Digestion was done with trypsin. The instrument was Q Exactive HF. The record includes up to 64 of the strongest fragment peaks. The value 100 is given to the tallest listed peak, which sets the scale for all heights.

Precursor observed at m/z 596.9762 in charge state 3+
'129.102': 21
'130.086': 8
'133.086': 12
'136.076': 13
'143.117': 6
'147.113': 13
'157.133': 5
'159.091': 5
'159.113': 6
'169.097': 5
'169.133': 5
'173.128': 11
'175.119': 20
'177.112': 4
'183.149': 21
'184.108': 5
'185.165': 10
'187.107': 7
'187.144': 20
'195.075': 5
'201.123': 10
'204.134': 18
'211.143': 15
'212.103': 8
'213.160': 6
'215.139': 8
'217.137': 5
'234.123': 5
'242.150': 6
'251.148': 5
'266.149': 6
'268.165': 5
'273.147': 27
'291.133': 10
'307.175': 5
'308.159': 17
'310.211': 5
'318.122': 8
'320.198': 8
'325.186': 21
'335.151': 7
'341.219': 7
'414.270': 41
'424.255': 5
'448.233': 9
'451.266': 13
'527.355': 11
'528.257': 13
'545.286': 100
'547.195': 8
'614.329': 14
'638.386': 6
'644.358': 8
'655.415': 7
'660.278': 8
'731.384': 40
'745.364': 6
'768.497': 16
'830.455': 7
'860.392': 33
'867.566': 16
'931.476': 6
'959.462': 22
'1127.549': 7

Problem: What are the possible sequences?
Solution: TVLHYMDVVSVPLC(+57.02)R
Assignment confidence: 99%
Close rivals: none

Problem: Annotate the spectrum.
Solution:
- 136.076: immonium Y
- 159.113: int VS-CO
- 169.097: int VS-H2O
- 173.128: a2
- 175.119: y1
- 183.149: int PL-CO
- 185.165: int VL-CO
- 187.107: int VS
- 201.123: b2
- 211.143: int PL
- 213.160: int VL
- 251.148: int LH
- 273.147: y4²⁺
- 310.211: int VPL
- 318.122: y2-NH3
- 335.151: y2
- 448.233: y3
- 451.266: b4
- 528.257: y4-NH3
- 545.286: y4
- 547.195: int HYMD
- 614.329: b5
- 644.358: y5
- 731.384: y6
- 745.364: b6
- 830.455: y7
- 860.392: b7
- 931.476: a8
- 959.462: b8
- 1127.549: b10-H2O

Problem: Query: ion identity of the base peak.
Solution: At m/z 545.286 the ion is y4, which denotes the last 4 residues (PLCR), charge 1+.

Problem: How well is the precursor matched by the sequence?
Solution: The computed m/z is 596.9760; the error is therefore +0.3 ppm.

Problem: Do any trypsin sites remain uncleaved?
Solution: No missed cleavages.